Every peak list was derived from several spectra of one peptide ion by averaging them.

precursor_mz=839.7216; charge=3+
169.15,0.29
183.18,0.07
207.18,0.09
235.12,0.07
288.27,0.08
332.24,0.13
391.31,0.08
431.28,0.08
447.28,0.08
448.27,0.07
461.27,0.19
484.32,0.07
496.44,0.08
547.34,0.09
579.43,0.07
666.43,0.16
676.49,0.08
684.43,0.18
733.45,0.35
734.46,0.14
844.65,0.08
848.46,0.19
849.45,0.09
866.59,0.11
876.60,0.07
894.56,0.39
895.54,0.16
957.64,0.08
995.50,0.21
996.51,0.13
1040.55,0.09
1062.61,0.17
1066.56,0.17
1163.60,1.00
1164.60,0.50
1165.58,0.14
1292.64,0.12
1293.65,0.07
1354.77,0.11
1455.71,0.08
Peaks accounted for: {"y4": 547.34, "y5 +W": 733.45, "y6 +D": 848.46, "y7 +F": 995.50, "y8 +A": 1066.56, "y9 +P": 1163.60, "y10 +E": 1292.64, "y11 +Y": 1455.71, "b4": 484.32, "b6 +LS": 684.43, "b7++ +P": 391.31, "b8 +L": 894.56, "b9++ +P": 496.44, "b10 +A": 1062.61, "b12 +YE": 1354.77, "b5-H2O": 579.43, "b6-H2O": 666.43, "b8-H2O": 876.60, "a8": 866.59, "y5 iso1": 734.46, "y6 iso1": 849.45, "b8 iso1": 895.54, "y7 iso1": 996.51, "y9 iso1": 1164.60, "y10 iso1": 1293.65}
Sequences that fit:
1) VHC(cam)SLSPLPAYEPAFDWENER, probability 0.99
Chemical formula: C113H161N29O35S
Theoretical neutral mass: 2516.1431 Da
Backbone bonds with an ion: 13 of 20
Order not shown by the fragments: V1-S4, L5-S6, E18-R21

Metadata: Species of origin: Zea mays. The data were collected using HCD fragmentation. Fragment masses are of low resolution, good to about 0.5 m/z.